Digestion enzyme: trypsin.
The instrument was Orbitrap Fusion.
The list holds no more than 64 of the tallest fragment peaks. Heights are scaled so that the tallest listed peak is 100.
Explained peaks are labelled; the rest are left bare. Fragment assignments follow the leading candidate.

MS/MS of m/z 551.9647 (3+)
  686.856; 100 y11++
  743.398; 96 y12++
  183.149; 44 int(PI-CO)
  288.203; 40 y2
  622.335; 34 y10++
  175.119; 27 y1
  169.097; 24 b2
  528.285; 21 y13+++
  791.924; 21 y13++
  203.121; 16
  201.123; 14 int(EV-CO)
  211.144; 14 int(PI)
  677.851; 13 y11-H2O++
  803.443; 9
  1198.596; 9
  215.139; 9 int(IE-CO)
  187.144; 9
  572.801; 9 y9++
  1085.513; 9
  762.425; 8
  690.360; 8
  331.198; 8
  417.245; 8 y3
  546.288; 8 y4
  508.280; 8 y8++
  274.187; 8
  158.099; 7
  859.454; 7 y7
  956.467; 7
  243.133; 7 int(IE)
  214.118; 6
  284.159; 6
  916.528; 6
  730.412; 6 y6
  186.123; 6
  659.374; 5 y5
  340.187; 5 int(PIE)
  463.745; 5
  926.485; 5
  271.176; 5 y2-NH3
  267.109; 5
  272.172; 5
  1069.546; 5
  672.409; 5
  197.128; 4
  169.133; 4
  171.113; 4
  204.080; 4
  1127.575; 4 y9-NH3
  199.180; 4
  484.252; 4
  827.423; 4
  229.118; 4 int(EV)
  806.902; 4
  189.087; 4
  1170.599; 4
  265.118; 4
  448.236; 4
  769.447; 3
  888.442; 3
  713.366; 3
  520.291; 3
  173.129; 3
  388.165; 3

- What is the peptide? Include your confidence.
  APIEVEREALEELR
ID confidence: confident